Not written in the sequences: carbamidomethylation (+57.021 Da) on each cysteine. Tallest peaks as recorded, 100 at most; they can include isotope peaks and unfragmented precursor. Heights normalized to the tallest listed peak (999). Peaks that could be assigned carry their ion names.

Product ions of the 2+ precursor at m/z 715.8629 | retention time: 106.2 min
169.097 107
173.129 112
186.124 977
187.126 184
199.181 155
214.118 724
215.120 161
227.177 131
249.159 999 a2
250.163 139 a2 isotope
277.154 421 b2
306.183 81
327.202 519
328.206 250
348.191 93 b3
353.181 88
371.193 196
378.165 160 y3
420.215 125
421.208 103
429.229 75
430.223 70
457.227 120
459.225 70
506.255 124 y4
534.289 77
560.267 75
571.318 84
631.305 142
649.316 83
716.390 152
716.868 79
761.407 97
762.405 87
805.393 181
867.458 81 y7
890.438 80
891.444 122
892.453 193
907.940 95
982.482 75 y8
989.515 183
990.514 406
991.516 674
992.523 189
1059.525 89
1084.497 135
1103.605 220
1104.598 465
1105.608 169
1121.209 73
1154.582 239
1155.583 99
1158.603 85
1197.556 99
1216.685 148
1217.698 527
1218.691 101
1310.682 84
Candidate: YIATDFTLKPFD
Confidence in the match: 90%
Next best: n/a
Mods: none; Chemical formula: C69H99N13O20; Precursor mass error: -1.2 ppm; Bond coverage: 6 of 11; Measured neutral mass: 1429.711 Da; Peptide ends: one end was not made by the enzyme; Order not shown by the fragments: Y1-I2, F6-L8, P10-D12

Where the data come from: Sample organism: Cricetulus griseus. Experimental condition: strain: CHO-K1 (monoclonal antibody producing); material: cells; medium: SFM-II; treatment: 37 °C (no shift). Digest: trypsin. Precursors were fragmented using HCD; instrument: Orbitrap Eclipse.